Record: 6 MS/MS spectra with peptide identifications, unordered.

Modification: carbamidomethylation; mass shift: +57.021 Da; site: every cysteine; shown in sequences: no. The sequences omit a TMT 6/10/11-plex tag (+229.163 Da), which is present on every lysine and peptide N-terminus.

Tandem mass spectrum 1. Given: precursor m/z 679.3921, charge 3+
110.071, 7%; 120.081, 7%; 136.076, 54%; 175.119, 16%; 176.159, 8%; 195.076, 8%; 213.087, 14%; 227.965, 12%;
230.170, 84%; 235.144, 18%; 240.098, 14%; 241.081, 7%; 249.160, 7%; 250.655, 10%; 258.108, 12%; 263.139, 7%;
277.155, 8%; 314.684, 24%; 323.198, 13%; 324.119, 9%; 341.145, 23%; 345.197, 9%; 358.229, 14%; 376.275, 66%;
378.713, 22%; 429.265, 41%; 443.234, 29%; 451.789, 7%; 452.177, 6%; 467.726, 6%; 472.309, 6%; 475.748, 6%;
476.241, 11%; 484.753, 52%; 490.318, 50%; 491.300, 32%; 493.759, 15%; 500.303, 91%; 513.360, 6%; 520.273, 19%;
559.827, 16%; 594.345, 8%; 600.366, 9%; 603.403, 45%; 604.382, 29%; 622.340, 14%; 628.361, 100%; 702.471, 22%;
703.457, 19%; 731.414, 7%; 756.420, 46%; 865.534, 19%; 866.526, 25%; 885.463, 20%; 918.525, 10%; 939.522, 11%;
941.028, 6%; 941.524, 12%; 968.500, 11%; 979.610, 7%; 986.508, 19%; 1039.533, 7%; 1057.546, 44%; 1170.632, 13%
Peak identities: 376.275 (y1+ +K) | 490.318 (y2+ +N) | 603.403 (y3+ +L) | 702.471 (y4+ +V) | 865.534 (y5+ +Y) | 358.229 (b1+ +Q) | 429.265 (b2+ +A) | 500.303 (b3+ +A) | 628.361 (b4+ +Q) | 756.420 (b5+ +Q) | 885.463 (b6+ +E) | 986.508 (b7+ +T) | 1057.546 (b8+ +A) | 1170.632 (b9+ +I) | 968.500 (b7-H2O+) | 1039.533 (b8-H2O+) | 472.309 (a3+) | 600.366 (a4+) | 235.144 (int. YV-CO) | 240.098 (int. QE-H2O) | 249.160 (int. IY-CO) | 258.108 (int. QE) | 263.139 (int. YV) | 277.155 (int. IY) | 136.076 (immonium Y) | 230.170 (cleaved tag)
First choice: QAAQQETAIYVLNK selected as M+1
Estimated confidence: 0.90
Modified residues: only the fixed ones
Calculated mass: 2034.1515 Da
Precursor neutral mass: 2035.154 Da (M+1 peak)

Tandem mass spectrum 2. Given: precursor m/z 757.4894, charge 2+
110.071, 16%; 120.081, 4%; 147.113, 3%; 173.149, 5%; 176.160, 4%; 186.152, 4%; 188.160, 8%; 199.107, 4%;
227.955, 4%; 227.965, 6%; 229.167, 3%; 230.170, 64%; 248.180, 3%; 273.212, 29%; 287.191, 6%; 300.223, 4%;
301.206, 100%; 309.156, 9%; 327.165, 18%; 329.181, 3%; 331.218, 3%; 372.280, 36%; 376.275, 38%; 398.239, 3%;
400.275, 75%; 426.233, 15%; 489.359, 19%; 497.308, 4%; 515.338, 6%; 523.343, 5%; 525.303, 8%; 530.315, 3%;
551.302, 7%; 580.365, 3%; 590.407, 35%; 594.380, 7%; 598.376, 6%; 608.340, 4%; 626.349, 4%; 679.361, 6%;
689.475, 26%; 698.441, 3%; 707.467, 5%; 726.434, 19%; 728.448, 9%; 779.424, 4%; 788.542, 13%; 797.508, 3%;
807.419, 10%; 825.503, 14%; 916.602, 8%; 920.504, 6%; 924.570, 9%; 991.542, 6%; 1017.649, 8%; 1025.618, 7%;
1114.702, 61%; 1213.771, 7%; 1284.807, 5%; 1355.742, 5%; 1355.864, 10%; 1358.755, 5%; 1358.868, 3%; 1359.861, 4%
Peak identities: 376.275 (y1+ +K) | 489.359 (y2+ +L) | 590.407 (y3+ +T) | 689.475 (y4+ +V) | 788.542 (y5+ +V) | 916.602 (y6+ +Q) | 1017.649 (y7+ +T) | 1114.702 (y8+ +P) | 1213.771 (y9+ +V) | 301.206 (b1+ +A) | 400.275 (b2+ +V) | 598.376 (b4+ +PT) | 726.434 (b5+ +Q) | 825.503 (b6+ +V) | 924.570 (b7+ +V) | 1025.618 (b8+ +T) | 580.365 (b4-H2O+) | 273.212 (a1+) | 372.280 (a2+) | 698.441 (a5+) | 797.508 (a6+) | 199.107 (int. PT) | 309.156 (int. PTQ-H2O) | 327.165 (int. PTQ) | 329.181 (int. TQV) | 426.233 (int. VPTQ) | 525.303 (int. PTQVV) | 626.349 (int. PTQVVT) | 230.170 (cleaved tag)
First choice: AVPTQVVTLK
Estimated confidence: 0.99
Modified residues: only the fixed ones
Calculated mass: 1512.9645 Da
Precursor mass error: -0.2 ppm
Precursor neutral mass: 1512.964 Da

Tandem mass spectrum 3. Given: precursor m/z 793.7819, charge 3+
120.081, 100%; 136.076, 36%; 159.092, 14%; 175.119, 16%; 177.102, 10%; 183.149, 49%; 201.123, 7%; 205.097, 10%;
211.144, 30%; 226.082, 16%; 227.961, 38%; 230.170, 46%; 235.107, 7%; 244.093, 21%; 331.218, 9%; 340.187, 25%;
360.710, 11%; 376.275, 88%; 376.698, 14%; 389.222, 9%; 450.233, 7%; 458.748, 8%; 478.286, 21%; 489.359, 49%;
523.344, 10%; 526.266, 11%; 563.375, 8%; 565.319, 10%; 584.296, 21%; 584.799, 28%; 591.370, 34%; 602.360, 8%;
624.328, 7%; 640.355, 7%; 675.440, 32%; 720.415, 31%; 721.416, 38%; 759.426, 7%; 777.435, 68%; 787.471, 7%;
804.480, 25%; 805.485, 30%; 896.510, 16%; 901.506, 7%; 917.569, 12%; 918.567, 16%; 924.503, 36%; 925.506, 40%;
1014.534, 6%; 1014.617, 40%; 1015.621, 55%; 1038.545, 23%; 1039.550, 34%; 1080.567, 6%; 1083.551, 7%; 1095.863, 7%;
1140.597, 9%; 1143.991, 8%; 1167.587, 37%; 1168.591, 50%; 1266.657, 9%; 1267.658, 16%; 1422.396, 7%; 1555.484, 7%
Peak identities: 376.275 (y1+ +K) | 489.359 (y2+ +L) | 675.440 (y3+ +W) | 804.480 (y4+ +E) | 917.569 (y5+ +L) | 1014.617 (y6+ +P) | 331.218 (b1+ +T) | 478.286 (b2+ +F) | 591.370 (b3+ +L) | 720.415 (b4+ +E) | 777.435 (b5+ +G) | 924.503 (b6+ +F) | 1038.545 (b7+ +N) | 1167.587 (b8+ +E) | 1266.657 (b9+ +V) | 759.426 (b5-H2O+) | 563.375 (a3+) | 896.510 (a6+) | 177.102 (int. GF-CO) | 183.149 (int. PL-CO) | 205.097 (int. GF) | 211.144 (int. PL) | 226.082 (int. NE-H2O) | 244.093 (int. NE) | 340.187 (int. PLE) | 526.266 (int. PLEW) | 120.081 (immonium F) | 159.092 (immonium W) | 230.170 (cleaved tag) | 925.506 (b6+ iso1) | 1168.591 (b8+ iso1)
First choice: TFLEGFNEVVPLEWLK
Estimated confidence: 0.99
Modified residues: only the fixed ones
Calculated mass: 2378.3292 Da
Precursor mass error: -2.2 ppm
Precursor neutral mass: 2378.324 Da

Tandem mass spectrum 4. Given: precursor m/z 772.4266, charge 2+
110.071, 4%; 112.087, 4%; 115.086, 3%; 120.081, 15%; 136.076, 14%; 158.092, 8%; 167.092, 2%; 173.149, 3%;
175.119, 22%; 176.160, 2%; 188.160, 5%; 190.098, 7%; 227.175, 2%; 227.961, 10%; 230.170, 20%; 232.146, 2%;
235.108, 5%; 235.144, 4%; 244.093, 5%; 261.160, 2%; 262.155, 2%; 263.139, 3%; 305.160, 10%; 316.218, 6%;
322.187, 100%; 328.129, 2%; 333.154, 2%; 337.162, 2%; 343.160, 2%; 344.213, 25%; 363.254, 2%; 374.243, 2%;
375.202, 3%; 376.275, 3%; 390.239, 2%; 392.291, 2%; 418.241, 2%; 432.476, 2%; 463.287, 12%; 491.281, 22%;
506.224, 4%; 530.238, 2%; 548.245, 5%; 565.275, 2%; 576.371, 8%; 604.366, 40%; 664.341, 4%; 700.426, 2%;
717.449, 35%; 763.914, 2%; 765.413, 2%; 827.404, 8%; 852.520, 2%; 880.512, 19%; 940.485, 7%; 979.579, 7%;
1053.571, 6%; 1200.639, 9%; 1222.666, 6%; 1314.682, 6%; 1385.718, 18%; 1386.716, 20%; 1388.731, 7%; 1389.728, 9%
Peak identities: 175.119 (y1+ +R) | 322.187 (y2+ +F) | 565.275 (y4+ +QD) | 664.341 (y5+ +V) | 827.404 (y6+ +Y) | 940.485 (y7+ +I) | 1053.571 (y8+ +L) | 1200.639 (y9+ +F) | 344.213 (b1+ +N) | 491.281 (b2+ +F) | 604.366 (b3+ +L) | 717.449 (b4+ +I) | 880.512 (b5+ +Y) | 979.579 (b6+ +V) | 1222.666 (b8+ +QD) | 158.092 (y1-NH3+) | 305.160 (y2-NH3+) | 548.245 (y4-NH3+) | 700.426 (b4-NH3+) | 316.218 (a1+) | 463.287 (a2+) | 576.371 (a3+) | 852.520 (a5+) | 763.914 (precursor-NH3++) | 227.175 (int. LI) | 235.144 (int. YV-CO) | 244.093 (int. QD) | 261.160 (int. FL) | 263.139 (int. YV) | 343.160 (int. VQD) | 374.243 (int. FLI) | 390.239 (int. LIY) | 506.224 (int. YVQD) | 112.087 (immonium R-NH3) | 120.081 (immonium F) | 136.076 (immonium Y) | 230.170 (cleaved tag)
First choice: NFLIYVQDFR
Estimated confidence: 0.99
Modified residues: only the fixed ones
Calculated mass: 1542.8398 Da
Precursor mass error: -0.7 ppm
Precursor neutral mass: 1542.839 Da

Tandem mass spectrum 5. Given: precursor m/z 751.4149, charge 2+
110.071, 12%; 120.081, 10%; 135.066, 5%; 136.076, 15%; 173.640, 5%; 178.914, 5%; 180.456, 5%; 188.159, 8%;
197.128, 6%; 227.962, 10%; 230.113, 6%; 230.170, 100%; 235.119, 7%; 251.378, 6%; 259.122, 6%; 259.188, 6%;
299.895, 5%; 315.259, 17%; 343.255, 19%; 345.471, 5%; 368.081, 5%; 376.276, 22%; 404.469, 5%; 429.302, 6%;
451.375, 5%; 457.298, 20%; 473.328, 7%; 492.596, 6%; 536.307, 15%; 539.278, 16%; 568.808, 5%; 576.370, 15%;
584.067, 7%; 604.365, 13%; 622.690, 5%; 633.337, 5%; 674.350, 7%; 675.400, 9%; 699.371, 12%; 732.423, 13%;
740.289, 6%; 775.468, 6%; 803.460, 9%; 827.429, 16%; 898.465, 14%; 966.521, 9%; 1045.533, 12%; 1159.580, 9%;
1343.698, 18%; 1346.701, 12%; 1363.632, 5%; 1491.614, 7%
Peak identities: 376.276 (y1+ +K) | 536.307 (y2+ +C) | 699.371 (y3+ +Y) | 827.429 (y5+ +GA) | 898.465 (y6+ +A) | 1045.533 (y7+ +F) | 1159.580 (y8+ +N) | 343.255 (b1+ +I) | 457.298 (b2+ +N) | 604.365 (b3+ +F) | 675.400 (b4+ +A) | 732.423 (b5+ +G) | 803.460 (b6+ +A) | 966.521 (b7+ +Y) | 315.259 (a1+) | 429.302 (a2+) | 576.370 (a3+) | 775.468 (a6+) | 120.081 (immonium F) | 136.076 (immonium Y) | 230.170 (cleaved tag)
First choice: INFAGAYCK
Estimated confidence: 0.99
Modified residues: only the fixed ones
Calculated mass: 1500.8165 Da
Precursor mass error: -0.8 ppm
Precursor neutral mass: 1500.815 Da

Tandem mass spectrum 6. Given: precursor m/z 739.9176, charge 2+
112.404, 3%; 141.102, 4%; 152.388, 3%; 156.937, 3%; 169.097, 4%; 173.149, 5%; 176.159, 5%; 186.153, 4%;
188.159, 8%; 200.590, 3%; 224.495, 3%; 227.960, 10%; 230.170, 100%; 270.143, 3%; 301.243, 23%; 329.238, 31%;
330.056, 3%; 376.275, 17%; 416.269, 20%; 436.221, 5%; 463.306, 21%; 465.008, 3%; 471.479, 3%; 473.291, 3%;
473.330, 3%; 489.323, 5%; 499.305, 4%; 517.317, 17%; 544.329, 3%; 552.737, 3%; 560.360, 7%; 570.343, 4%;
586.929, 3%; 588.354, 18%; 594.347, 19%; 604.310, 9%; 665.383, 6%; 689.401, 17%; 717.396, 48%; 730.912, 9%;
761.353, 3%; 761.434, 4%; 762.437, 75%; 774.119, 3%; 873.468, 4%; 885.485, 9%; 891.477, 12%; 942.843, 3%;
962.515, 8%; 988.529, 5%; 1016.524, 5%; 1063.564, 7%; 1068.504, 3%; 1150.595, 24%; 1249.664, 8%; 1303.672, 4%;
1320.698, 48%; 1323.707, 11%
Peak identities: 376.275 (y1+ +K) | 463.306 (y2+ +S) | 594.347 (y3+ +M) | 665.383 (y4+ +A) | 762.437 (y5+ +P) | 891.477 (y6+ +E) | 962.515 (y7+ +A) | 1063.564 (y8+ +T) | 1150.595 (y9+ +S) | 329.238 (b1+ +V) | 416.269 (b2+ +S) | 517.317 (b3+ +T) | 588.354 (b4+ +A) | 717.396 (b5+ +E) | 885.485 (b7+ +PA) | 1016.524 (b8+ +M) | 873.468 (y6-H2O+) | 499.305 (b3-H2O+) | 570.343 (b4-H2O+) | 301.243 (a1+) | 489.323 (a3+) | 560.360 (a4+) | 689.401 (a5+) | 988.529 (a8+) | 730.912 (precursor-H2O++) | 141.102 (int. PA-CO) | 169.097 (int. PA) | 230.170 (cleaved tag)
First choice: VSTAEPAMSK
Estimated confidence: 0.99
Modified residues: only the fixed ones
Calculated mass: 1477.8216 Da
Precursor mass error: -0.7 ppm
Precursor neutral mass: 1477.821 Da

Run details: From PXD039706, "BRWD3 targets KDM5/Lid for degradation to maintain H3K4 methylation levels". Origin (species): Drosophila melanogaster. The study asks how the Cul4-DDB1 substrate receptor BRWD3 controls H3K4 methylation in Drosophila. Anti-HA immunoprecipitates from embryos expressing BRWD3-HA and from Oregon-R control embryos (three biological replicates each) were TMT-labelled, pooled and analysed together to find BRWD3 interactors. Sample conditions: material: embryos; time: 18-24 h after egg laying; extract: anti-HA immunoprecipitation; mixed conditions: BRWD3-HA IP and Oregon-R control IP, 3 replicates each. Enzymatic digestion was performed using trypsin. Instrument used: Orbitrap Fusion. Fragmentation used: HCD.